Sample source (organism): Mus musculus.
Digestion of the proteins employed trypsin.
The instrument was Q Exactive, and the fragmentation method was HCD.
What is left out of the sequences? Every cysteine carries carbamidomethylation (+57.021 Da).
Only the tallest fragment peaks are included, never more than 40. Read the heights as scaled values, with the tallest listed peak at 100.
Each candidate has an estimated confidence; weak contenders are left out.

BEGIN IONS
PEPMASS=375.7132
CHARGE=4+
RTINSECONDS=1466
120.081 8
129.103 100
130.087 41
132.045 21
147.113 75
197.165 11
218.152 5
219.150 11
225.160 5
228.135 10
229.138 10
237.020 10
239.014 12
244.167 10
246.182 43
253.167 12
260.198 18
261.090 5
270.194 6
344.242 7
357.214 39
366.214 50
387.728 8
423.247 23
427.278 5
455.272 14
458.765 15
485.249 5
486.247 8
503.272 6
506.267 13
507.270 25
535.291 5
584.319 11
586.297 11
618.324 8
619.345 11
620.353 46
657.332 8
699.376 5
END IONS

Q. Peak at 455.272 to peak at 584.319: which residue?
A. Gap 129.047: glutamate (E), residue mass 129.043.

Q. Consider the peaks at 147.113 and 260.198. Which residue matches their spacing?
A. The difference is 113.085, which corresponds to leucine or isoleucine (L/I), residue mass 113.084.

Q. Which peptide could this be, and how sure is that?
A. LRGQEAAQRTELK
How sure: high, 99%

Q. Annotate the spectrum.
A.
147.113: y1
260.198: y2
387.728: y6++
423.247: y7++
458.765: y8++
270.194: b2
455.272: b4
584.319: b5
129.103: y1-H2O
130.087: y1-NH3
253.167: b2-NH3
427.278: a4

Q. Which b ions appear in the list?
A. b2, b4 and b5.